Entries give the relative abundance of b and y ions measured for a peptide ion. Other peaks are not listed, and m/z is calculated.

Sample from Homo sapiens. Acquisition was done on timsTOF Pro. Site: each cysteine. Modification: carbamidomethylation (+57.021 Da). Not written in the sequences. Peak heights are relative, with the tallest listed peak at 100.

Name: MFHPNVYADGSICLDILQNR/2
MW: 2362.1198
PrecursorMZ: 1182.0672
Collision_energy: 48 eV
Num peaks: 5
416.18 44 b3
643.39 76 y5
871.50 100 y7
889.40 85 b7
1075.47 94 b9

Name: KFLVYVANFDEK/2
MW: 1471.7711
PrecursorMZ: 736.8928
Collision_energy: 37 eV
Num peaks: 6
488.32 100 b4
723.33 63 y6
985.46 70 y8
1084.53 68 y9
1197.61 52 y10
1344.68 77 y11

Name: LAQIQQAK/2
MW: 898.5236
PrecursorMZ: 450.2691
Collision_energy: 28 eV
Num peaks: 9
218.15 44 y2
313.19 46 b3
346.21 60 y3
426.27 47 b4
474.27 88 y4
554.33 27 b5
587.35 100 y5
715.41 60 y6
786.45 34 y7